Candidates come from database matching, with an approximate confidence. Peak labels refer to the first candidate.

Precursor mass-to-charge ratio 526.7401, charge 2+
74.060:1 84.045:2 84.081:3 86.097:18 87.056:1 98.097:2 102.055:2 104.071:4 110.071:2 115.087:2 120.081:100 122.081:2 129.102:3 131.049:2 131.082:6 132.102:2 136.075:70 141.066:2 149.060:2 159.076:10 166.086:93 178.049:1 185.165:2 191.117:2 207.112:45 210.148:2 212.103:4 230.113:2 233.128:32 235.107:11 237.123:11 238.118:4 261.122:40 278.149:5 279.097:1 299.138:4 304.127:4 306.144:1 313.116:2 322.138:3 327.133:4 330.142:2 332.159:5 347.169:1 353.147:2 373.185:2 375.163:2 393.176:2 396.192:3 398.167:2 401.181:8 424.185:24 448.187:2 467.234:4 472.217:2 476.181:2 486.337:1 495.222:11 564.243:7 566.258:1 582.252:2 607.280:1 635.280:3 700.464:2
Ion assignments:
y1	166.09
y2	237.12
b2	235.11
b3	332.16
b4	495.22
y3-H2O	306.14
a2	207.11
internal-AS-CO	131.08
internal-AS-H2O	141.07
internal-AS	159.08
internal-ASA-H2O	212.10
internal-ASA	230.11
internal-YP-CO	233.13
internal-YP	261.12
internal-YY-CO	299.14
internal-YAS-H2O	304.13
internal-YAS	322.14
internal-YY	327.13
internal-YASA	393.18
internal-YYA	398.17
internal-YPY	424.19
internal-PYYAS	582.25
imm. F	120.08
imm. Y	136.08
Proposed sequence: AYPYYASAF, 95%
Modifications: none; Formula: C53H65N9O14; Error: +0.5 ppm; Share of listed intensity explained: 81%; Cleavages seen: 5 of 8; Order not fixed by the main ion series: A1-Y2, Y5-S7

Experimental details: Biological source: Homo sapiens. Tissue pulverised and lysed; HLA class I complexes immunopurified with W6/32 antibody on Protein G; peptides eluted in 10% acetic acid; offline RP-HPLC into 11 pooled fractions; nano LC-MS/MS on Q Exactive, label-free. The sample: material: kidney tumour tissue; clinical group: renal cell carcinoma; extract: HLA class I immunopeptides (W6/32 immunoprecipitation); fraction: 5. No protease was used to prepare these peptides. Mass spectrometer: Q Exactive HF.